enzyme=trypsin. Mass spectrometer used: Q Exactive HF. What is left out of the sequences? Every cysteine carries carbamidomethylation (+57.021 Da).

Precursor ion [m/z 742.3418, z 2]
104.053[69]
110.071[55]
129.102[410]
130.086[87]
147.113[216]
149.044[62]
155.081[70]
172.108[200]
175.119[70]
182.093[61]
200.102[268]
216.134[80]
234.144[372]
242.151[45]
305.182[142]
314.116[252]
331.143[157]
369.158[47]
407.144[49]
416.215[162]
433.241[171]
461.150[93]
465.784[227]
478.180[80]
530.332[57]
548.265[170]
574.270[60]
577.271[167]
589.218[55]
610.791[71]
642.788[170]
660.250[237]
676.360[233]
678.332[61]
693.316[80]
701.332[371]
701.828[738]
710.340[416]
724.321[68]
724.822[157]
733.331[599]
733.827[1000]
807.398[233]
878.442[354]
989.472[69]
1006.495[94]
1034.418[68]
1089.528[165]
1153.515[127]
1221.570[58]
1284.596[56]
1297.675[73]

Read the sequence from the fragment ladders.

The neutral mass calculated from the precursor m/z 742.3418 and charge 2+ is 1482.669 Da.

The y-ion series, read from the C-terminus, with a start of 19.018 (water plus a proton):
y1 147.113: +128.095 = K
y2 234.144: +87.031 = S
y3 305.182: +71.038 = A
y4 433.241: +128.059 = Q
y5 548.265: +115.024 = D
y6 676.360: +128.095 = K
y7 807.398: +131.038 = M
y8 878.442: +71.044 = A
y9 1006.495: +128.053 = Q
y10 1153.515: +147.020 = M(+15.99)
Last y ion to whole peptide (MH+): 330.16 = an open gap

b series, N-terminal residue first, counted from a proton (1.007):
b2 200.102: +199.095 = a gap, perhaps A + Q
b3 331.143: +131.041 = M
b4 478.180: +147.037 = M(+15.99)

Together the steps give <gap 199.095>MM[Oxidation]QAMKDQASK, with each open stretch written as its mass.

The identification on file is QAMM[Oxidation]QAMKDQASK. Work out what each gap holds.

- QA: calculated 199.096, observed 199.095
Total: 1482.663 Da calculated, 1482.669 Da from the precursor.

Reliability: confident, 99%
Assignments: 104.053 imm. M, 129.102 y1-H2O, 130.086 y1-NH3, 147.113 y1, 172.108 a2, 182.093 b2-H2O, 200.102 b2, 216.134 y2-H2O, 234.144 y2, 305.182 y3, 314.116 b3-NH3, 331.143 b3, 416.215 y4-NH3, 433.241 y4, 461.150 b4-NH3, 478.180 b4, 548.265 y5, 577.271 y10^2, 589.218 b5-NH3, 610.791 y11-CH4SO^2, 642.788 y11^2, 660.250 b6-NH3, 676.360 y6, 710.340 precursor-CH4SO^2, 733.331 precursor-H2O^2, 733.827 precursor-NH3^2, 807.398 y7, 878.442 y8, 989.472 y9-NH3, 1006.495 y9, 1034.418 b9-NH3, 1089.528 y10-CH4SO, 1153.515 y10